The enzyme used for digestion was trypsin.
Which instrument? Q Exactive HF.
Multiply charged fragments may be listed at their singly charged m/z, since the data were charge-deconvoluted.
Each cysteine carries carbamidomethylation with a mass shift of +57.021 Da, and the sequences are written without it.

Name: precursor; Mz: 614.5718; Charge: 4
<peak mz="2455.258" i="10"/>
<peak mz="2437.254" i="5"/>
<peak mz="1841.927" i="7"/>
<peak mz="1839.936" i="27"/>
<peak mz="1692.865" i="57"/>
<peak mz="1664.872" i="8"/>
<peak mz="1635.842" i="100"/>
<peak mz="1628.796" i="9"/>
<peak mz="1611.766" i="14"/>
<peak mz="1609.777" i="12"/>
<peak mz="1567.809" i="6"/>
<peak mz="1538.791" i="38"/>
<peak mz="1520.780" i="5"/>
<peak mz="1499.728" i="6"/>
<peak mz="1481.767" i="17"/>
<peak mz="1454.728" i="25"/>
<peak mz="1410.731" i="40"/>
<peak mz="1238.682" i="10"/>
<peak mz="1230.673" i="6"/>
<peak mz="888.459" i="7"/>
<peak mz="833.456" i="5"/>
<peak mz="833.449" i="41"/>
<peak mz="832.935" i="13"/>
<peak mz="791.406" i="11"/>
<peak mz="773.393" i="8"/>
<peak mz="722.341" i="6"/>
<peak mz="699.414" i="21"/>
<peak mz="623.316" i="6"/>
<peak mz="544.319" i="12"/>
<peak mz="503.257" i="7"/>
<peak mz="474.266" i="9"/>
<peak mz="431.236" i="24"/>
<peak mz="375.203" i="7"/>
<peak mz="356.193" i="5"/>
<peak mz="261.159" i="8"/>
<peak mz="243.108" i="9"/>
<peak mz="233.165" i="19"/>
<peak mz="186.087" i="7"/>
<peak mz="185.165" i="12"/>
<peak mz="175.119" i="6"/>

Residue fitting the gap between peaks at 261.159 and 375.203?
That is a gap of 114.044, so it matches asparagine (N) (residue mass 114.043).

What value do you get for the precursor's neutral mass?
Neutral mass = 4 × (m/z − 1.00728) = 2454.258 Da.

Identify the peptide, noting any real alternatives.
FLNAGIFGPGAGDTSHTLPKPTTR
Chance of being right: 0.99

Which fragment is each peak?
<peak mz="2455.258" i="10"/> parent
<peak mz="2437.254" i="5"/> ?
<peak mz="1841.927" i="7"/> ?
<peak mz="1839.936" i="27"/> y18
<peak mz="1692.865" i="57"/> y17
<peak mz="1664.872" i="8"/> ?
<peak mz="1635.842" i="100"/> y16
<peak mz="1628.796" i="9"/> ?
<peak mz="1611.766" i="14"/> ?
<peak mz="1609.777" i="12"/> ?
<peak mz="1567.809" i="6"/> ?
<peak mz="1538.791" i="38"/> y15
<peak mz="1520.780" i="5"/> y15-H2O
<peak mz="1499.728" i="6"/> ?
<peak mz="1481.767" i="17"/> y14
<peak mz="1454.728" i="25"/> ?
<peak mz="1410.731" i="40"/> y13
<peak mz="1238.682" i="10"/> y11
<peak mz="1230.673" i="6"/> ?
<peak mz="888.459" i="7"/> ?
<peak mz="833.456" i="5"/> ?
<peak mz="833.449" i="41"/> ?
<peak mz="832.935" i="13"/> ?
<peak mz="791.406" i="11"/> ?
<peak mz="773.393" i="8"/> ?
<peak mz="722.341" i="6"/> ?
<peak mz="699.414" i="21"/> y6
<peak mz="623.316" i="6"/> ?
<peak mz="544.319" i="12"/> ?
<peak mz="503.257" i="7"/> b5
<peak mz="474.266" i="9"/> y4
<peak mz="431.236" i="24"/> ?
<peak mz="375.203" i="7"/> b3
<peak mz="356.193" i="5"/> internal-LNAG
<peak mz="261.159" i="8"/> b2
<peak mz="243.108" i="9"/> internal-NAG
<peak mz="233.165" i="19"/> a2
<peak mz="186.087" i="7"/> internal-NA
<peak mz="185.165" i="12"/> ?
<peak mz="175.119" i="6"/> y1

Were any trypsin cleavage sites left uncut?
No site was missed.